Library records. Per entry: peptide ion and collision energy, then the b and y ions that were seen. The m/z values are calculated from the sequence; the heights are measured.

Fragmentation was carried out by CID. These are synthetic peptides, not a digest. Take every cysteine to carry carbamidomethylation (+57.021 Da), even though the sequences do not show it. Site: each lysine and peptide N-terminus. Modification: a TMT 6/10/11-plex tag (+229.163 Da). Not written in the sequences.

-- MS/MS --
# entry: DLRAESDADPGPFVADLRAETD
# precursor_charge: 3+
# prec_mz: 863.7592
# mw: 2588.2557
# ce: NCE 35
#mass/charge  I(rel) (%)  assignment
345.197  5  b1
407.735  2  b5^2
508.764  18  b7^2
544.283  2  b8^2
601.796  100  b9^2
650.323  1  b10^2
678.833  3  b11^2
685.419  2  b4
694.346  2  y13^2
704.357  21  y6
787.378  2  y15^2
800.894  3  b13^2
814.462  2  b5
819.384  12  y7
844.892  1  y16^2
885.947  1  b15^2
890.421  4  y8
901.494  1  b6
943.460  20  b16^2
952.929  1  y18^2
989.490  2  y9
1000.002  2  b17^2
1016.521  2  b7
1087.558  1  b8
1123.040  4  y21^2
1136.558  1  y10
1202.585  11  b9
1233.611  2  y11
1290.632  1  y12
1387.685  47  y13
1573.749  2  y15

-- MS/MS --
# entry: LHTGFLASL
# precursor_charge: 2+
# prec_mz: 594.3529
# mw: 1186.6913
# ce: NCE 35
#mass/charge  I(rel) (%)  assignment
219.134  3  y2
290.171  1  y3
319.695  4  b4^2
343.254  1  b1
393.229  46  b5^2
403.255  2  y4
449.771  85  b6^2
480.313  7  b2
485.290  100  b7^2
528.806  51  b8^2
550.324  1  y5
581.361  3  b3
638.382  3  b4
708.393  2  y7
785.451  15  b5
898.535  10  b6
969.572  6  b7

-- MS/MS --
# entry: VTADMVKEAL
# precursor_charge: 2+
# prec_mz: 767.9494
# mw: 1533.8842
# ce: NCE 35
#mass/charge  I(rel) (%)  assignment
329.239  18  b1
430.286  9  b2
460.278  1  y6^2
501.323  6  b3
602.362  37  b7^2
616.350  66  b4
666.883  100  b8^2
689.440  27  y4
702.402  92  b9^2
747.391  11  b5
788.508  12  y5
846.459  12  b6
919.548  58  y6
1034.575  14  y7
1105.612  11  y8
1206.660  39  y9

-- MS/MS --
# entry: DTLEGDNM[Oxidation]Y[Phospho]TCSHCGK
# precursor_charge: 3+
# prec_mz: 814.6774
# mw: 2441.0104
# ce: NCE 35
#mass/charge  I(rel) (%)  assignment
345.197  19  b1
365.697  16  y4^2
376.276  20  y1
409.213  9  y5^2
433.297  39  y2
446.245  10  b2
489.228  15  y6^2
539.752  24  y7^2
559.329  15  b3
593.328  85  y3
661.267  26  y8^2
688.371  48  b4
730.387  42  y4
734.785  25  y9^2
745.393  21  b5
791.806  100  y10^2
817.419  7  y5
849.320  12  y11^2
860.420  80  b6
877.830  37  y12^2
925.352  20  b13^2
942.352  10  y13^2
974.463  23  b7
977.449  17  y6
998.894  11  y14^2
1005.368  22  b14^2
1033.878  14  b15^2
1049.418  26  y15^2
1078.497  15  y7
1121.498  13  b8
1321.527  3  y8
1364.528  4  b9
1465.576  2  b10
1625.606  3  b11
1712.638  2  b12

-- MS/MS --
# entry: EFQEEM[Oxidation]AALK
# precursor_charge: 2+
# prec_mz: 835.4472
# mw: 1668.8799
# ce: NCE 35
#mass/charge  I(rel) (%)  assignment
376.276  100  y1
489.360  50  y2
560.397  50  y3
763.382  50  b4
892.425  50  b5

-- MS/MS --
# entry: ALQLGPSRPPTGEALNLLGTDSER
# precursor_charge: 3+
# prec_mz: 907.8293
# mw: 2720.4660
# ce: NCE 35
#mass/charge  I(rel) (%)  assignment
301.207  10  b1
391.194  36  y3
414.291  18  b2
506.221  2  y4
526.824  29  b8^2
542.350  35  b3
607.268  1  y5
655.434  22  b4
664.290  15  y6
674.401  4  b11^2
702.912  3  b12^2
712.456  20  b5
767.433  30  b13^2
777.374  12  y7
786.897  2  y15^2
802.952  13  b14^2
809.508  2  b6
835.423  25  y16^2
859.494  11  b15^2
890.458  7  y8
896.540  6  b7
913.474  2  y17^2
916.515  29  b16^2
956.990  2  y18^2
973.057  34  b17^2
1004.501  10  y9
1005.516  12  y19^2
1029.599  21  b18^2
1034.027  32  y20^2
1052.641  6  b8
1058.110  11  b19^2
1090.569  14  y21^2
1108.634  5  b20^2
1117.585  9  y10
1154.598  19  y22^2
1166.147  100  b21^2
1188.622  16  y11
1209.663  2  b22^2
1211.140  43  y23^2
1246.747  16  b10
1274.184  19  b23^2
1317.664  1  y12
1374.686  4  y13
1404.816  2  b12
1475.734  1  y14
1533.859  1  b13
1572.786  3  y15
1669.839  18  y16
1717.980  1  b15

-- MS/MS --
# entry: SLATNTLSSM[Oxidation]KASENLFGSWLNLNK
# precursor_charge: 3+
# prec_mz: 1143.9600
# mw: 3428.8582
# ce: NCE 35
#mass/charge  I(rel) (%)  assignment
490.319  25  y2
717.446  75  y4
830.530  50  y5
930.546  25  b7
1005.533  50  b15^2
1016.609  50  y6
1017.578  50  b8
1062.075  75  b16^2
1090.117  25  y15^2
1103.641  100  y7
1104.610  75  b9
1160.662  75  y8
1207.635  50  b19^2
1251.645  25  b10
1307.731  75  y9
1357.733  75  y20^2
1414.755  25  y21^2
1470.781  25  b23^2
1534.858  25  y11

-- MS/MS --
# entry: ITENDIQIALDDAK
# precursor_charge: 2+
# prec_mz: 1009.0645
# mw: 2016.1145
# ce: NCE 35
#mass/charge  I(rel) (%)  assignment
343.254  65  b1
376.276  30  y1
444.302  9  b2
447.313  65  y2
551.819  2  y8^2
562.340  40  y3
573.345  21  b3
665.874  2  y10^2
677.367  16  y4
687.387  9  b4
787.417  6  y12^2
790.451  17  y5
802.414  100  b5
837.941  16  y13^2
861.488  28  y6
915.498  25  b6
974.572  28  y7
1043.557  22  b7
1102.631  17  y8
1156.641  21  b8
1215.715  46  y9
1227.678  10  b9
1330.742  9  y10
1340.762  9  b10
1444.785  19  y11
1455.789  21  b11
1570.816  38  b12
1573.827  5  y12
1641.853  11  b13
1674.875  36  y13